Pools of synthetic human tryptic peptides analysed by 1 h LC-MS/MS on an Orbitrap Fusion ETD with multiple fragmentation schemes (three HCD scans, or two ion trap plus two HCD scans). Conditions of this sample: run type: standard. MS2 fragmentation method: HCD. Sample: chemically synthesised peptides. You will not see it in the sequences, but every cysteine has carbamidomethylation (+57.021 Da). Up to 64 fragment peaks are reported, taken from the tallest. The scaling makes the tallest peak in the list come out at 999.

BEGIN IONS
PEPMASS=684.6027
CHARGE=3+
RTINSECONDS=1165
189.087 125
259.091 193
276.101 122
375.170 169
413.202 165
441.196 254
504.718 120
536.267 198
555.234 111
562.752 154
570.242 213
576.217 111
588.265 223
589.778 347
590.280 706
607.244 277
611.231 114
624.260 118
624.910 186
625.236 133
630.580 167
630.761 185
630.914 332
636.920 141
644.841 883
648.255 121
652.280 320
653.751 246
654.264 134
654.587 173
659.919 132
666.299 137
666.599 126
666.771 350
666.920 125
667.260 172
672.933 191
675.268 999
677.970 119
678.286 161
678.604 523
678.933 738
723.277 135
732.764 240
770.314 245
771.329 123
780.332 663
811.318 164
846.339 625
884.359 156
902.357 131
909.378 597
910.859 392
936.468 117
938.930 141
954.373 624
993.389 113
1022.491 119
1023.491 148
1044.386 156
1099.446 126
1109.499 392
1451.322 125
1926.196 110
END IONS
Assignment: GSSEARPYCCNYENCGK
Assignment confidence: very strong
Calculated mass: 2050.7931 Da | Share of listed intensity explained: 29%
Annotated peaks:
607.244: y5
770.314: y6
884.359: y7
1044.386: y8
732.764: y11 2+
846.339: y13 2+
910.859: y14 2+
954.373: y15 2+
588.265: b6
504.718: b9 2+
723.277: b12 2+
902.357: y14-NH3 2+
576.217: b10-NH3 2+
678.604: precursor-H2O 3+
678.933: precursor-NH3 3+